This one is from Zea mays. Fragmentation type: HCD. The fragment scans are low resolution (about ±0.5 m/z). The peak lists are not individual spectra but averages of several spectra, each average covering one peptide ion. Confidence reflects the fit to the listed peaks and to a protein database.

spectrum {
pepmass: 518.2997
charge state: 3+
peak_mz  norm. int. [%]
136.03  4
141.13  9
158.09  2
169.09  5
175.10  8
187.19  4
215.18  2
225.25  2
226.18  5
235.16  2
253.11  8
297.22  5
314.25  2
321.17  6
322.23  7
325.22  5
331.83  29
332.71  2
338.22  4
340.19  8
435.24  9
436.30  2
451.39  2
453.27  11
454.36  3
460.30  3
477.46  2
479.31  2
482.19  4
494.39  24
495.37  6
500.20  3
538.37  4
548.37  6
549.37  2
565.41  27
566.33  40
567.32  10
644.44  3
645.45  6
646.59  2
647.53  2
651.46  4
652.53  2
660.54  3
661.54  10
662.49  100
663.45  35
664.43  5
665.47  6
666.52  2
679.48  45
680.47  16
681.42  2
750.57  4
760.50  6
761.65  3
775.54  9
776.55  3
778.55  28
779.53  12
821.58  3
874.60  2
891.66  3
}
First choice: DHSLLLVLPAGVYR - confident
PTMs: none
Matched intensity: 80%
Fragment annotation: y2 at 338.22; y4 at 494.39; y5 at 565.41; y6 at 662.49; y6++ at 331.83; y7 at 775.54; y8 at 874.60; b2 at 253.11; b3 at 340.19; b4 at 453.27; b5 at 566.33; b6 at 679.48; b7 at 778.55; b8 at 891.66; y6-H2O at 644.44; y6-NH3 at 645.45; b2-H2O at 235.16; b3-H2O at 322.23; b4-H2O at 435.24; b6-H2O at 661.54; b7-H2O at 760.50; a2 at 225.25; b4-H2O isotope at 436.30; b4 isotope at 454.36; y4 isotope at 495.37; b5 isotope at 567.32; y6-NH3 isotope at 646.59; y6 isotope at 663.45; b6 isotope at 680.47; b7-H2O isotope at 761.65; y7 isotope at 776.55; b7 isotope at 779.53